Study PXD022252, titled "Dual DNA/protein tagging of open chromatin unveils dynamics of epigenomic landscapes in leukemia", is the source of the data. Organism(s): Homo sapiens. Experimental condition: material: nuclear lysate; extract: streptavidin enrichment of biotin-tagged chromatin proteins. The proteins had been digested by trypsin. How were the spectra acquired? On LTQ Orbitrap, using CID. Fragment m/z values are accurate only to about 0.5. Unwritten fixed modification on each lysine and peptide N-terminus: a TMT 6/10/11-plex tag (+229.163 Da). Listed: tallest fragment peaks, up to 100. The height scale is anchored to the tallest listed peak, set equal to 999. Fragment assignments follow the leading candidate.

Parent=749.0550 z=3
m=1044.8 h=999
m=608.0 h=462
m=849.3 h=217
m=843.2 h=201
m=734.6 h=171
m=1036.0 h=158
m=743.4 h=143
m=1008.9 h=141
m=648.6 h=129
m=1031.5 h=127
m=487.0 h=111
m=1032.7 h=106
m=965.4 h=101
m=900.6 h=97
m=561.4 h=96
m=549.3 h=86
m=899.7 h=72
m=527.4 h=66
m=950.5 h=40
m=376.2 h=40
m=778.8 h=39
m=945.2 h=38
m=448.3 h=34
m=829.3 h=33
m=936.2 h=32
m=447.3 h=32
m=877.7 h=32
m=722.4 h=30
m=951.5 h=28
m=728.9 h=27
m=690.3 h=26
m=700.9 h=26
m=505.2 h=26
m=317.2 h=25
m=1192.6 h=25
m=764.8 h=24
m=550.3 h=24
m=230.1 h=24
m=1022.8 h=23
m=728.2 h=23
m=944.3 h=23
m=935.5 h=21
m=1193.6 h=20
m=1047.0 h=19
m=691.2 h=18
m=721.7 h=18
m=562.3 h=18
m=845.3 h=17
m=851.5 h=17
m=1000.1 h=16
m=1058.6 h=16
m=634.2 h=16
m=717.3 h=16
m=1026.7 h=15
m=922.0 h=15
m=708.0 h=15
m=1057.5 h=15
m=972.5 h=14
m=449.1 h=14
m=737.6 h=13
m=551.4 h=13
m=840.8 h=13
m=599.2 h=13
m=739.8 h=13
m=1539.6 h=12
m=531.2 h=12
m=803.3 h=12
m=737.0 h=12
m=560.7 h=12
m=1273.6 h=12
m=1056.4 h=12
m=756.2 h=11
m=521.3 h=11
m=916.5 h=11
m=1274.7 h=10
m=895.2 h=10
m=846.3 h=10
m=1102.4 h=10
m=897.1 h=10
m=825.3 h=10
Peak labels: none made
Sequence: unidentified
Measured neutral mass: 2244.143 Da